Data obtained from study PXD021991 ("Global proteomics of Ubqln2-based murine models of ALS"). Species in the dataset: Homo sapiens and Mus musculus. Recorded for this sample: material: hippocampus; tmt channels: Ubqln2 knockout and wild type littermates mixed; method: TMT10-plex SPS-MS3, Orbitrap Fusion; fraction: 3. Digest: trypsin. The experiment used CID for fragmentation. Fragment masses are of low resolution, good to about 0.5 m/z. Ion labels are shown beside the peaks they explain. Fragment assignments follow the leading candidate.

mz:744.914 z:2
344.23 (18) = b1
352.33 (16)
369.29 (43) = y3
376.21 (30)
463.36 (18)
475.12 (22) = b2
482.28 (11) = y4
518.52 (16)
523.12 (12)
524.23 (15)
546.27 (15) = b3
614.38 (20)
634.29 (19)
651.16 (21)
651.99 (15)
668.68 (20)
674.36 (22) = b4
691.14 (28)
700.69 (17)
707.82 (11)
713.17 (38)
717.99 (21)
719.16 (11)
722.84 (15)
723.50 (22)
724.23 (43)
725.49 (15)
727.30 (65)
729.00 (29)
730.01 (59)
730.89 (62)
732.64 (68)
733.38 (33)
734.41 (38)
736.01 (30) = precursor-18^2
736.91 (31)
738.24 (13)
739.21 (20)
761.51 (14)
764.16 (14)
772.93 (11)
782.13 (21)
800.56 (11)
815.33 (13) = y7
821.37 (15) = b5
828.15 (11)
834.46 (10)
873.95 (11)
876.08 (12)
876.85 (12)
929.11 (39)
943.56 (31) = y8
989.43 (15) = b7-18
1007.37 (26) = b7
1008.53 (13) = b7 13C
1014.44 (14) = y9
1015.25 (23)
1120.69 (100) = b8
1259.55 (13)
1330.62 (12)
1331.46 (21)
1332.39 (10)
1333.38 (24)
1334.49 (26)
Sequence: [+229.1629]-NMAQFSVLPPR
Confidence in the match: confident
Runners-up: -
Monoisotopic mass: 1487.8122 Da
Intensity explained: 25%
Bonds covered: 7 of 10